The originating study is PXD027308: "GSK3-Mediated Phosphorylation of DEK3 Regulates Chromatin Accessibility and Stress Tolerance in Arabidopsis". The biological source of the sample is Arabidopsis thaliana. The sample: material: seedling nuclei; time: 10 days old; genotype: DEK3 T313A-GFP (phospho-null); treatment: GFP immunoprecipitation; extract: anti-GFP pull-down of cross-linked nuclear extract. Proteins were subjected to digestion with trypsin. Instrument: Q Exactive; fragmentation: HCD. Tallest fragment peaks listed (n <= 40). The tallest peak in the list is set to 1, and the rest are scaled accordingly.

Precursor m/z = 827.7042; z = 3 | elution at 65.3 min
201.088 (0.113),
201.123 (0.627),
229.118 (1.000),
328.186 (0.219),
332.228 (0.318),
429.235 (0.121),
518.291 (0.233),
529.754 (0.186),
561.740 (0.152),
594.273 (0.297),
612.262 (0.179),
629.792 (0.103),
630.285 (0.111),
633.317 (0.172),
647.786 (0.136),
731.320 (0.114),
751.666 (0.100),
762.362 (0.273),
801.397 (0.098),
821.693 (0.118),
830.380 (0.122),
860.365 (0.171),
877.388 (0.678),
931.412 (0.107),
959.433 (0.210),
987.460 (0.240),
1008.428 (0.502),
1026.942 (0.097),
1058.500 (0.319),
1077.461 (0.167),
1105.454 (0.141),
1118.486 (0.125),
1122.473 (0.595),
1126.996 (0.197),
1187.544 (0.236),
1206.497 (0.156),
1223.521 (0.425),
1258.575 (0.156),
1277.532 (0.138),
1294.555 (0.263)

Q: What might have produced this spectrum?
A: VEVTKDEGQ(deam)AEATNMDEDADGKK
Conf.: 0.95
Runners-up: none found

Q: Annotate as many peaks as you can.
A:
int Q(deam)A	201.088
a2	201.123
b2	229.118
b3	328.186
y3	332.228
b4	429.235
y5	518.291
b10^2	529.754
y10^2	561.740
b11^2	594.273
y11^2	612.262
b12^2	629.792
y6	633.317
y12^2	647.786
y21^3	751.666
y7	762.362
b7	801.397
precursor-H2O^3	821.693
b16^2	860.365
y8	877.388
b9	987.460
y9	1008.428
y19^2	1026.942
b10	1058.500
y20^2	1077.461
y10-NH3	1105.454
y21-NH3^2	1118.486
y10	1122.473
y21^2	1126.996
b11	1187.544
y11-NH3	1206.497
y11	1223.521
b12	1258.575
y12-NH3	1277.532
y12	1294.555